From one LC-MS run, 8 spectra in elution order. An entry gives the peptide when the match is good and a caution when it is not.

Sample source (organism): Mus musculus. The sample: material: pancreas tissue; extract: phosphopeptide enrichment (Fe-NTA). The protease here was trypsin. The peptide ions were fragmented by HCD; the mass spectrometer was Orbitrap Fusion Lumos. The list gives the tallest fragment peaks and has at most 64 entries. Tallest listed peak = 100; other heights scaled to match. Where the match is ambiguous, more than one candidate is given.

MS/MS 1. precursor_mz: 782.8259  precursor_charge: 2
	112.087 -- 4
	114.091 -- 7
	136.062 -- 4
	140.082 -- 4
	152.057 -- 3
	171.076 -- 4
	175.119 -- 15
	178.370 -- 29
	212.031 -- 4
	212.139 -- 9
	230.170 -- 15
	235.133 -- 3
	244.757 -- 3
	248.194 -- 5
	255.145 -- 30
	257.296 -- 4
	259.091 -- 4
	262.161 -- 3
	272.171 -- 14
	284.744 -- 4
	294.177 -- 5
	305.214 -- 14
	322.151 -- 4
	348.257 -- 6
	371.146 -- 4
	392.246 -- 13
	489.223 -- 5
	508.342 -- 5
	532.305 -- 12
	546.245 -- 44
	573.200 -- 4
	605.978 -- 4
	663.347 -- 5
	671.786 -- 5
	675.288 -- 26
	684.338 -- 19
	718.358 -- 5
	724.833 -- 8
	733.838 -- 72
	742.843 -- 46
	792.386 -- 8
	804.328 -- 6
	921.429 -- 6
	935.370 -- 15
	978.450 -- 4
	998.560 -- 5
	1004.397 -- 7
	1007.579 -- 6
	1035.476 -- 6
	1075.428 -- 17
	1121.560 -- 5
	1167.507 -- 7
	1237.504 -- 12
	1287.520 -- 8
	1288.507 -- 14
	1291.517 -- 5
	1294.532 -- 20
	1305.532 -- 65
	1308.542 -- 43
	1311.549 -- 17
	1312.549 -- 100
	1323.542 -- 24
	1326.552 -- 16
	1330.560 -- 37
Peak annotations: [(112.087, "immonium R-NH3"), (175.119, "y1"), (255.145, "y2-NH3"), (272.171, "y2"), (305.214, "cleaved tag"), (392.246, "b1"), (489.223, "y4"), (532.305, "b3-H3PO4"), (546.245, "y5"), (663.347, "b4-H3PO4"), (675.288, "y6"), (733.838, "parent-H3PO4^2+"), (792.386, "b5-H3PO4"), (804.328, "y7"), (921.429, "b6-H3PO4"), (935.370, "y8"), (978.450, "b7-H3PO4"), (1004.397, "y9-H3PO4"), (1035.476, "b8-H3PO4"), (1075.428, "y10-H3PO4")]
Ranked matches:
1) [TMTpro]-SAS[Phospho]MEEGGC[Carbamidomethyl]PR, very high

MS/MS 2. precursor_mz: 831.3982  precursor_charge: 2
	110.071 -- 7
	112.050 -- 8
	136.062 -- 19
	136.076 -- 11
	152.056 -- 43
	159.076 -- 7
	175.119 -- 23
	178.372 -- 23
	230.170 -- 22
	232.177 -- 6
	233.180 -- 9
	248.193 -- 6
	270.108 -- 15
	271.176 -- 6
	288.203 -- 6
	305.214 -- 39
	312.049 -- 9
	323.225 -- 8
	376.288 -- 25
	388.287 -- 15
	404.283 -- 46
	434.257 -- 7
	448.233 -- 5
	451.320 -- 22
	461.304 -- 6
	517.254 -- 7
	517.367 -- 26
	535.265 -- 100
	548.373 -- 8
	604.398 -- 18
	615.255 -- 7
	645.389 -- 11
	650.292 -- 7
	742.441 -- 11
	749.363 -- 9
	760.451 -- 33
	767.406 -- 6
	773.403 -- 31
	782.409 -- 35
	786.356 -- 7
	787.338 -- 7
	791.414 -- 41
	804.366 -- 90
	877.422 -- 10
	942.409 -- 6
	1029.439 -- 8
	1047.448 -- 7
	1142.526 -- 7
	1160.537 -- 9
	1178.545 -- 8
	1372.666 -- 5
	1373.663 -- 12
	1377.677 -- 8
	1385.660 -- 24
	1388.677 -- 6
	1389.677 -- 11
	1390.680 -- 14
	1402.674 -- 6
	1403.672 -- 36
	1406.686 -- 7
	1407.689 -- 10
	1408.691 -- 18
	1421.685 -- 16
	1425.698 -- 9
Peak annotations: [(175.119, "y1"), (270.108, "internal PGD"), (271.176, "y2-NH3"), (288.203, "y2"), (305.214, "cleaved tag"), (376.288, "a1"), (404.283, "b1"), (448.233, "y3"), (517.254, "y4-H2O"), (517.367, "b2"), (535.265, "y4"), (604.398, "b3"), (650.292, "y5"), (760.451, "b5-H3PO4"), (782.409, "parent-H3PO4^2+"), (786.356, "y7-H2O"), (787.338, "y7-NH3"), (804.366, "y7"), (1047.448, "y10-H3PO4"), (1160.537, "y11-H3PO4")]
Ranked matches:
1) [TMTpro]-VLSSS[Phospho]PGDSC[Carbamidomethyl]LR, high
2) [TMTpro]-VLSS[Phospho]SPGDSC[Carbamidomethyl]LR, very low

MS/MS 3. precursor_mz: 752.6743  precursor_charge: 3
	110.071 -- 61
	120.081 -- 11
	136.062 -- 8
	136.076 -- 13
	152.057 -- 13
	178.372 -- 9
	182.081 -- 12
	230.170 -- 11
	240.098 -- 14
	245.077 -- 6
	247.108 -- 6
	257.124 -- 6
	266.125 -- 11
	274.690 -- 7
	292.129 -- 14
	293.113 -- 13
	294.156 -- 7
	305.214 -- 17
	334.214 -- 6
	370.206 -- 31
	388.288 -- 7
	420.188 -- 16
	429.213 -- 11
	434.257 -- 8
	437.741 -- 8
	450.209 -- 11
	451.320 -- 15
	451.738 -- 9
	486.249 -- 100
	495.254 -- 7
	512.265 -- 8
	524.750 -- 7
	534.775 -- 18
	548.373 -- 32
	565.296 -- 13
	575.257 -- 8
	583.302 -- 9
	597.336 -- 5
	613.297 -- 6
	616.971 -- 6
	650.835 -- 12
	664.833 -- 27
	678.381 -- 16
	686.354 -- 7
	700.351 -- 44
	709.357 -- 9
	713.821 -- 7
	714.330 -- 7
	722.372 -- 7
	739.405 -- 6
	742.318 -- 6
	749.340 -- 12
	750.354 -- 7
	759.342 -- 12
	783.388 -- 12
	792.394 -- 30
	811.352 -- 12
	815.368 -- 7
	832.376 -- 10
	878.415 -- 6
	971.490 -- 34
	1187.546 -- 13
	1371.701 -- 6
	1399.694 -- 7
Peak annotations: [(110.071, "immonium H"), (136.076, "immonium Y"), (182.081, "y1"), (257.124, "internal QQ"), (266.125, "internal HQ"), (292.129, "y2-H2O"), (293.113, "y2-NH3"), (305.214, "cleaved tag"), (370.206, "b3^2+"), (420.188, "y3-H2O"), (429.213, "internal PPYA"), (450.209, "internal PSHQ"), (451.738, "b4^2+"), (486.249, "b5-H3PO4^2+"), (534.775, "b6-H3PO4^2+"), (575.257, "y4"), (583.302, "b7-H3PO4^2+"), (613.297, "internal PPYAPS"), (664.833, "b8-H3PO4^2+"), (700.351, "b9-H3PO4^2+"), (713.821, "b8^2+"), (714.330, "b8^2+ M+1"), (722.372, "b3-NH3"), (739.405, "b3"), (742.318, "y6-NH3"), (749.340, "b9^2+"), (759.342, "y6"), (792.394, "b11-H3PO4^2+"), (832.376, "b11-H2O^2+"), (971.490, "b5-H3PO4"), (1187.546, "y10"), (1399.694, "b9-H3PO4")]
Ranked matches:
1) [TMTpro]-YRDYS[Phospho]PPYAPSHQQY, very high

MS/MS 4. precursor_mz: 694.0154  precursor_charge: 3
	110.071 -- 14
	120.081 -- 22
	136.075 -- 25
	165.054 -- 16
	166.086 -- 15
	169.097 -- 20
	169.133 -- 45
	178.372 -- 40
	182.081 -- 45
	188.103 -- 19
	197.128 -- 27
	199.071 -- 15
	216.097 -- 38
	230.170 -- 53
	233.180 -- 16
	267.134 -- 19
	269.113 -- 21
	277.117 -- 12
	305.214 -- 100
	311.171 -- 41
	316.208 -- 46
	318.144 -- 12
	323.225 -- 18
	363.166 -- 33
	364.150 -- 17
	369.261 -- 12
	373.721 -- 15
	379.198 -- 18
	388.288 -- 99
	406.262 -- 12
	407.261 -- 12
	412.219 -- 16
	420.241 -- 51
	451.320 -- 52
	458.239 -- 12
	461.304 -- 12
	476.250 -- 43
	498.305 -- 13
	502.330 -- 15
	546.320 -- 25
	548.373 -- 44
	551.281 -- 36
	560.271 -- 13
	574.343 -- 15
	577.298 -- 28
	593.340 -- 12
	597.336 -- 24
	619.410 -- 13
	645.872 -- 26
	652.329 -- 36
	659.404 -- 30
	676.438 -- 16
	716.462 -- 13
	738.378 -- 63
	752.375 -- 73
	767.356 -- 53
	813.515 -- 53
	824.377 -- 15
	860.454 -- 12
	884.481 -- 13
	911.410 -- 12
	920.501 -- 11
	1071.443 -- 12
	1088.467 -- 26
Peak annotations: [(136.075, "immonium Y"), (305.214, "cleaved tag"), (373.721, "y4^2+"), (420.241, "b1"), (451.320, "y1"), (652.329, "b3-H2O"), (659.404, "y3"), (920.501, "y6")]
Ranked matches:
1) [TMTpro]-DYSSQSSTSSSPE[Dehydrated]K[TMTpro], very low
2) [TMTpro]-DYSSQSSTSSS[Dehydrated]PEK[TMTpro], very low
3) [TMTpro]-DYS[Dehydrated]SQSSTSSSPEK[TMTpro], very low

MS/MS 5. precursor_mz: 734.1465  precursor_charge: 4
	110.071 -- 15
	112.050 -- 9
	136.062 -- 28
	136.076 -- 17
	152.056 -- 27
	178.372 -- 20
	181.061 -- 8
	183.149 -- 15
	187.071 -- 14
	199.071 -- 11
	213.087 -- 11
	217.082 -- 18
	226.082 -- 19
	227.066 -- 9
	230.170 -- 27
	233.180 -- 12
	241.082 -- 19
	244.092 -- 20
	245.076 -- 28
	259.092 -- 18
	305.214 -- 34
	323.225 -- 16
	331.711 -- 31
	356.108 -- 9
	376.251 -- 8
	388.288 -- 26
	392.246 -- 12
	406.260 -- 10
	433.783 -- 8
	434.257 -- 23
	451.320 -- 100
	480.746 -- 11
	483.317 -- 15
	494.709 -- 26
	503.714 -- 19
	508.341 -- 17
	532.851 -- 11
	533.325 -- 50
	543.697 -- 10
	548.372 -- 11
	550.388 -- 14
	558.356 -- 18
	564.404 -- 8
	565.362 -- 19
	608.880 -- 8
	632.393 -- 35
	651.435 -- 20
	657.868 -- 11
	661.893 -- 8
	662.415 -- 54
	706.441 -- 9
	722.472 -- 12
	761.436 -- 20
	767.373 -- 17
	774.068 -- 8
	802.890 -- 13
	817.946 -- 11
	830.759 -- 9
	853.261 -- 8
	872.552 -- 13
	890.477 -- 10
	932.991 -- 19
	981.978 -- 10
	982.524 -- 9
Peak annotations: [(305.214, "cleaved tag"), (331.711, "y3^2+"), (376.251, "b1"), (451.320, "y1"), (558.356, "b3-H3PO4"), (565.362, "y2"), (608.880, "b6-H3PO4^2+"), (657.868, "b6^2+"), (662.415, "y3"), (817.946, "b10-H3PO4^2+"), (872.552, "y5"), (932.991, "b12-H3PO4^2+"), (981.978, "b12^2+"), (982.524, "b13-H3PO4^2+")]
Ranked matches:
1) [TMTpro]-ALS[Phospho]PK[TMTpro]ESSEDTEVPLPNK[TMTpro], very high

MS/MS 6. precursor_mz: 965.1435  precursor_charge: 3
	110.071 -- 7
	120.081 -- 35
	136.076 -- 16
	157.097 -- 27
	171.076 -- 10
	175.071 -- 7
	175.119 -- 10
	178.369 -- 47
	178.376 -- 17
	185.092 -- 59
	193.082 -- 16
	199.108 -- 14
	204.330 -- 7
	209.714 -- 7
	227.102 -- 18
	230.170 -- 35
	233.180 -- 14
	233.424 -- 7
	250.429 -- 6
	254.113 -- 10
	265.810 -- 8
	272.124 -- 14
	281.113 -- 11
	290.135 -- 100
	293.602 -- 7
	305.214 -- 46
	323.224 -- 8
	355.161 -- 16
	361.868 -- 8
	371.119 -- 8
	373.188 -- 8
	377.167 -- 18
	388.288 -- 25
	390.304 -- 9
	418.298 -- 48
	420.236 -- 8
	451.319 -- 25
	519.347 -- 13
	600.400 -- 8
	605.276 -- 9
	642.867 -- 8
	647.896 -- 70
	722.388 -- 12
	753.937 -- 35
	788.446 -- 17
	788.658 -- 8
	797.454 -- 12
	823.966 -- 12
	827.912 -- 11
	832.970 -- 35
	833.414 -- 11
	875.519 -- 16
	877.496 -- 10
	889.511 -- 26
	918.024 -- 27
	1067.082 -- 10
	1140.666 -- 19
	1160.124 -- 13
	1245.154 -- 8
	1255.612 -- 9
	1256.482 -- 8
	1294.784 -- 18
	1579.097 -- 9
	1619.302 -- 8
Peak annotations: [(157.097, "internal SP-CO"), (175.071, "y2-H2O"), (185.092, "internal SP"), (193.082, "y2"), (272.124, "y3-H2O"), (290.135, "y3"), (305.214, "cleaved tag"), (377.167, "y4"), (390.304, "a1"), (418.298, "b1"), (519.347, "b2"), (600.400, "b3-H2O"), (647.896, "b6^2+"), (753.937, "b8^2+"), (788.446, "b9-H2O^2+"), (797.454, "b9^2+"), (823.966, "b10-H2O^2+"), (832.970, "b10^2+"), (889.511, "b11^2+"), (918.024, "b12^2+"), (1294.784, "b6")]
Ranked matches:
1) [TMTpro]-ITVEK[TMTpro]DPDSALGIS[Phospho]DGETSPSS, moderate
2) [TMTpro]-ITVEK[TMTpro]DPDSALGISDGET[Phospho]SPSS, very low
3) [TMTpro]-ITVEK[TMTpro]DPDSALGISDGETS[Phospho]PSS, very low

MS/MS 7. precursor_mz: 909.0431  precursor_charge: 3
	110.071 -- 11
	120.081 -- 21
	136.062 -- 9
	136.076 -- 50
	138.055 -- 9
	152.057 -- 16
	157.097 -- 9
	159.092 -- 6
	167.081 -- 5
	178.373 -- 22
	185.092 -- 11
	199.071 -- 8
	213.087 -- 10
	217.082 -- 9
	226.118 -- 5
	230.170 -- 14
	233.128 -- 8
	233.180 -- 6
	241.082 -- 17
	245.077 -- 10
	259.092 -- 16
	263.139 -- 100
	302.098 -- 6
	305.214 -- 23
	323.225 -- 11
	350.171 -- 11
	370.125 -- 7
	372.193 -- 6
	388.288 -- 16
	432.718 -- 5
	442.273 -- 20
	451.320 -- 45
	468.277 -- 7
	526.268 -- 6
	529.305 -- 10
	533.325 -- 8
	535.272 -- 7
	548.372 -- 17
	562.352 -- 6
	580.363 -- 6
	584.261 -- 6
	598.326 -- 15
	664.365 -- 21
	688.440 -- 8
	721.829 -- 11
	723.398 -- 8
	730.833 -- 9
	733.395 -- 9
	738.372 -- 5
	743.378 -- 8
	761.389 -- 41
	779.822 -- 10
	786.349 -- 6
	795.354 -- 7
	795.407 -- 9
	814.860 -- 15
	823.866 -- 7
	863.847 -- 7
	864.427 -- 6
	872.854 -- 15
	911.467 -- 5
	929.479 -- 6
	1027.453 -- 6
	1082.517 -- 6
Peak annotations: [(110.071, "immonium H"), (120.081, "immonium F"), (136.076, "immonium Y"), (157.097, "internal SP-CO"), (167.081, "internal SP-H2O"), (185.092, "internal SP"), (217.082, "internal ED-CO"), (226.118, "internal PAG"), (241.082, "internal EE-H2O"), (245.077, "internal ED"), (259.092, "internal EE"), (263.139, "y2"), (302.098, "internal DEG"), (305.214, "cleaved tag"), (350.171, "y3"), (442.273, "b1"), (529.305, "b2"), (584.261, "b8-H2O^2+"), (598.326, "b3-H3PO4"), (730.833, "b11-H3PO4^2+"), (761.389, "b4-H3PO4"), (779.822, "b11^2+"), (795.354, "b12-H3PO4^2+"), (823.866, "b13-H3PO4^2+"), (863.847, "b13-H2O^2+"), (872.854, "b13^2+"), (929.479, "b6-H3PO4"), (1027.453, "b6")]
Ranked matches:
1) [TMTpro]-HSS[Phospho]YPAGTEEDEGMEEELSPF, high
2) [TMTpro]-HSSYPAGT[Phospho]EEDEGMEEELSPF, very low

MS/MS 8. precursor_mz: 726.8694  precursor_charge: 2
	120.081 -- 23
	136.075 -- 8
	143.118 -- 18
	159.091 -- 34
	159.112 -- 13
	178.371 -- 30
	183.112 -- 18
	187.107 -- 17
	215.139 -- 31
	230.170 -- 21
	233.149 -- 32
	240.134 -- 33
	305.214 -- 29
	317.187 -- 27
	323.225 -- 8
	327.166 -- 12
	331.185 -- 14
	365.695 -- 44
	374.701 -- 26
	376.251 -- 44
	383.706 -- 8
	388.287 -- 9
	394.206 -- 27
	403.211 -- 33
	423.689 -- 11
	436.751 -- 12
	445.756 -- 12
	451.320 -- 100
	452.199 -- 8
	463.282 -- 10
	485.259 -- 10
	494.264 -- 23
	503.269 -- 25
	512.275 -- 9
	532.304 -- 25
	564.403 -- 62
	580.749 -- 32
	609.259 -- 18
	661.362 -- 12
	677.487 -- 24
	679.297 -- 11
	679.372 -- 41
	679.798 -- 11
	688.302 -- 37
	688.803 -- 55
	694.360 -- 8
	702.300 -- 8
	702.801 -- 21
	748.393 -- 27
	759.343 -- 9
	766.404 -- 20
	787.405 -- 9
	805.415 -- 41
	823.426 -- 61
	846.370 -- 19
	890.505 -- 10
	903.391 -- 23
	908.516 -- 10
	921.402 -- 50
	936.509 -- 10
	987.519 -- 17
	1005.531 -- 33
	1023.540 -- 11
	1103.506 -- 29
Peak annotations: [(120.081, "immonium F"), (215.139, "y2-H2O"), (233.149, "y2"), (305.214, "cleaved tag"), (376.251, "b1"), (463.282, "b2"), (532.304, "b3-H3PO4"), (679.372, "b4-H3PO4"), (759.343, "b4-H2O"), (766.404, "b5-H3PO4"), (823.426, "b6-H3PO4"), (846.370, "b5-H2O"), (903.391, "b6-H2O"), (921.402, "b6"), (936.509, "b7-H3PO4"), (1023.540, "b8-H3PO4"), (1103.506, "b8-H2O")]
Ranked matches:
1) [TMTpro]-ASS[Phospho]FSGISVLT, very high